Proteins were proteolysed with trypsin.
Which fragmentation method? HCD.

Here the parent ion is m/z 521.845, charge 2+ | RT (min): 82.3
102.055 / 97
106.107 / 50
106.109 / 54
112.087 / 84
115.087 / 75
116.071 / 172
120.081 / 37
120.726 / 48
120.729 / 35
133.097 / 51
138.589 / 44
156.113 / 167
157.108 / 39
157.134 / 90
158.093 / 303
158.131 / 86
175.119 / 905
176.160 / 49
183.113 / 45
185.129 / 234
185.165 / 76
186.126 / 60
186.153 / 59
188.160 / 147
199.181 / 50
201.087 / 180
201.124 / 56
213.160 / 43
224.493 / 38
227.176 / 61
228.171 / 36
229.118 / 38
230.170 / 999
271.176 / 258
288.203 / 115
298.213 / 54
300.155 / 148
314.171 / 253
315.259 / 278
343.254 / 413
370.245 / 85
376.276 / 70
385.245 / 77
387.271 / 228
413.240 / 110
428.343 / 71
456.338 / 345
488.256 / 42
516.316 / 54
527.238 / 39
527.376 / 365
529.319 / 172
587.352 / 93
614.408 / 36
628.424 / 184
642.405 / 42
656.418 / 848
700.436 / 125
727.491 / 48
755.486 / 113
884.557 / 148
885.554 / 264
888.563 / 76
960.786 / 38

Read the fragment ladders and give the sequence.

Precursor m/z 521.845 at 2+ works out to 1041.675 Da neutral mass.

Start at 19.018 (water plus a proton) and follow the y series from the C-terminus:
y1 175.119: +156.101 = R
y2 288.203: +113.084 = L/I
y3 387.271: +99.068 = V
y4 516.316: +129.045 = E
y5 587.352: +71.036 = A
y6 700.436: +113.084 = L/I
Remainder from the last y ion to MH+: 342.25 = L/I with the terminal +229.16

b series, reading in from the N-terminus, initial value a proton (1.007):
b1 343.254: +342.247 = L/I with the terminal +229.16
b2 456.338: +113.084 = L/I
b3 527.376: +71.038 = A
b4 656.418: +129.042 = E
b5 755.486: +99.068 = V
What is left from the last b ion to MH+ less water: 269.19 = tentatively L/I + R, order unknown

The matching peptide is (tmt)-IIAEVLR; 1041.675 Da is its calculated mass. The ladders do not distinguish L from I.

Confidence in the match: 0.99
Assignments: 102.055 immonium E, 112.087 immonium R-NH3, 157.108 y1-H2O, 157.134 int(IA-CO), 158.093 y1-NH3, 175.119 y1, 185.129 int(IA), 185.165 int(VL-CO), 201.087 int(AE), 201.124 int(EV-CO), 213.160 int(VL), 229.118 int(EV), 230.170 whole tag, 271.176 y2-NH3, 288.203 y2, 300.155 int(AEV), 314.171 int(IAE), 315.259 a1, 343.254 b1, 370.245 y3-NH3, 387.271 y3, 413.240 int(IAEV), 428.343 a2, 456.338 b2, 516.316 y4, 527.376 b3, 587.352 y5, 628.424 a4, 656.418 b4, 700.436 y6, 727.491 a5, 755.486 b5